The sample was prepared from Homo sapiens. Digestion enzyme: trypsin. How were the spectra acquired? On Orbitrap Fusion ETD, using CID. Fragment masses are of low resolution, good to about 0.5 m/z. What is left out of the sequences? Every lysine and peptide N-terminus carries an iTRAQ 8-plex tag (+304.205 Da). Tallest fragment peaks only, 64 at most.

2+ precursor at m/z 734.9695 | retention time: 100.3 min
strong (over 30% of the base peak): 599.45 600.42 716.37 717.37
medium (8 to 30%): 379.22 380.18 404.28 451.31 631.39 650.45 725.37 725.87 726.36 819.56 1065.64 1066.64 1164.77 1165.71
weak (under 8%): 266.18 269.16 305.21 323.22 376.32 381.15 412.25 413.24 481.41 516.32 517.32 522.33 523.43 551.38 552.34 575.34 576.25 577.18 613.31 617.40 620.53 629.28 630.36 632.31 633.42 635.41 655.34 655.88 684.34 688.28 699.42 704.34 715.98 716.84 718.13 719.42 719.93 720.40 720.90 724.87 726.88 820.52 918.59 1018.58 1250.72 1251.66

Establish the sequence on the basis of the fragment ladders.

The precursor sits at m/z 734.9695 with charge 2+, so the neutral mass is 1467.924 Da.

Start at 19.018 (water plus a proton) and follow the y series from the C-terminus:
y1 451.31: +432.29 = K(+304.21)
y2 522.33: +71.02 = A
y3 635.41: +113.08 = L/I
y5 819.56: +184.15 = a gap, perhaps A + L/I, or P + S
y6 918.59: +99.03 = V
y7 1065.64: +147.05 = F
Gap between the last y ion and the whole peptide (MH+): 403.29 = V with the terminal +304.21

Reading from the N-terminal end, the b series starts at a proton (1.007):
b1 404.28: +403.27 = V with the terminal +304.21
b2 551.38: +147.10 = F
b3 650.45: +99.07 = V
b(n) 1018.58: +368.13 = an open gap
From the final b ion to the whole peptide (MH+ minus water): 432.34 = K(+304.21)

Partial sequence: VFV(184.15 Da)LAK. L = Leu or Ile.

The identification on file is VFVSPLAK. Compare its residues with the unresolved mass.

- SP: calculated 184.085, observed 184.15
The peptide's calculated mass is 1467.927 Da.

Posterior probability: 98%
Identified fragments:
1065.64 → y7+
725.87 → parent-H2O++
650.45 → b3+
404.28 → b1+
1066.64 → y7+ isotope
819.56 → y5+
451.31 → y1+
918.59 → y6+
551.38 → b2+
1018.58 → b7+
719.42 → b4-H2O+
820.52 → y5+ isotope
635.41 → y3+
522.33 → y2+
617.40 → y3-H2O+
376.32 → a1+